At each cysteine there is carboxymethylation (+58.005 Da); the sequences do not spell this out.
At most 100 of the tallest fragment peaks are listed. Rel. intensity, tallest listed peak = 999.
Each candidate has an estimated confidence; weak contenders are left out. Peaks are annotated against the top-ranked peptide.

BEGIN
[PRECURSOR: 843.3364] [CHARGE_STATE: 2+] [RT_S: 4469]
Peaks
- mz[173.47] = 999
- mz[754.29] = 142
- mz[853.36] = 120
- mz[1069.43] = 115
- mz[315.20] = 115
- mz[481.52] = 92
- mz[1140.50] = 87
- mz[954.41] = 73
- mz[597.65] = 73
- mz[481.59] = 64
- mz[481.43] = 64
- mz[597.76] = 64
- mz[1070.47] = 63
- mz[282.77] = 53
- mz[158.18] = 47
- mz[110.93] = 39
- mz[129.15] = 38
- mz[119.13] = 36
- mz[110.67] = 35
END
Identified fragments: 754.29 [y6]; 853.36 [y7]; 954.41 [y8]; 1069.43 [y9]
Possible sequences: {"EEGETADTVGCCSLR": "fairly high, 90%"}
Formula: C64H104N18O31S2
Monoisotopic mass: 1684.6556 Da
Precursor mass error: +1.6 ppm
Matched intensity: 19%
Cleavages seen: 4 of 14
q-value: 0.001
From protein: DNA topoisomerase 1 (TOP1, P11387)
Protein positions: 494-508
Taxon: Homo sapiens
Measured neutral mass: 1684.658 Da
Residues the ladder does not order: E1-A6, G10-R15

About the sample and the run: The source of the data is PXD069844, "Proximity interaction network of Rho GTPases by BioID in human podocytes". The biological source of the sample is Homo sapiens. Conditions of this sample: material: immortalized podocytes, streptavidin pulldown; treatment: BioID bait Rac1; genotype: nucleotide-free mutant. The digesting enzyme was trypsin. Instrument = Orbitrap Fusion.